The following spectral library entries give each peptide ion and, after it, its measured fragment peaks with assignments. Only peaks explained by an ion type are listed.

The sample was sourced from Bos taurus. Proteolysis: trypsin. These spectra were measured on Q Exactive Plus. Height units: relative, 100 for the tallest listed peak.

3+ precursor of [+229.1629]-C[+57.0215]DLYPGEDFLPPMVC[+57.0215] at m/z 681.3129
104.053: 27 "immonium M"; 120.081: 88 "immonium F"; 133.043: 26 "immonium C(cam)"; 136.075: 85 "immonium Y"; 155.081: 16 "internal PG"
179.048: 100 "y1"; 201.105: 15 "internal PM-28"; 229.099: 17 "internal PM"; 230.170: 56 "tag ion"; 278.116: 34 "y2"
284.124: 18 "internal PGE"; 326.153: 28 "internal PPM"; 328.169: 13 "internal PMV"; 399.151: 50 "internal PGED"; 425.220: 24 "internal PPMV"
505.228: 82 "b2"; 603.263: 48 "y5"; 618.312: 63 "b3"; 753.378: 20 "a4"; 781.376: 81 "b4"
Conf.: very strong, 99%